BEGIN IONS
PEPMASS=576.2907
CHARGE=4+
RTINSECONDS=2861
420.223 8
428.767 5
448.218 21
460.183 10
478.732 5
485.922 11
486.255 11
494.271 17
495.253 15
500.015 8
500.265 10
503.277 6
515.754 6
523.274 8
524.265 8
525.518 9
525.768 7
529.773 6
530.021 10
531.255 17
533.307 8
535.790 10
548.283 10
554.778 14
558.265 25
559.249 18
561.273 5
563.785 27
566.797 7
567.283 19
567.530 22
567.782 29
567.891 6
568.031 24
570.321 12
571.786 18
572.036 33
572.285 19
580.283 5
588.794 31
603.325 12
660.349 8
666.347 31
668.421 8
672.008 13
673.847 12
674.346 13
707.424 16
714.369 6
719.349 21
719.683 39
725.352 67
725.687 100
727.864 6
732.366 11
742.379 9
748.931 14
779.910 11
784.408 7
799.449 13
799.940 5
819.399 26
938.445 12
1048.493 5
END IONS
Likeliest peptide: KC(+57.02)GVISPRYDIGHSEIERW (0.90)
Formula: C101H156N30O30S
Matched intensity: 47%
Cleavages seen: 7 of 18
From protein: Uncharacterized protein (CHLRE_05g234637v5, A8JE07)
Location: 71-89
Species: Chlamydomonas reinhardtii
Observed mass: 2301.134 Da
Peptide ends: one end was not made by the enzyme
Order not shown by the fragments: G3-D10, I11-G12, I16-W19
Ion assignments:
- y4, 603.325
- y5, 732.366
- y6, 819.399
- y7 2+, 478.732
- y9 2+, 563.785
- y17 3+, 672.008
- y18 3+, 725.352
- b10 2+, 588.794
- b12 2+, 673.847
- b13 3+, 495.253
- b14 3+, 524.265
- b15 3+, 567.283
- y7-H2O, 938.445
- y9-H2O 2+, 554.778
- b10-NH3 2+, 580.283
- parent-H2O 4+, 571.786
- parent-NH3 4+, 572.036
- internal RYDI, 548.283
- parent-NH3 4+ isotope, 572.285
- b12 2+ isotope, 674.346
- y18 3+ isotope, 725.687

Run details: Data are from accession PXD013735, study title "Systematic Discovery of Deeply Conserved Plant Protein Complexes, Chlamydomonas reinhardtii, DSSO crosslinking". The material is from Chlamydomonas reinhardtii. Sample conditions: run type: fraction series; strain: UTEX 90; material: whole-cell native extract; treatment: DSSO crosslinking (0.5 mM, 1 hour); extract: size exclusion chromatography fraction of native extract; fraction: SEC fraction 6. Digestion of the proteins employed chymotrypsin. Precursors were fragmented using CID; instrument: Orbitrap Fusion Lumos.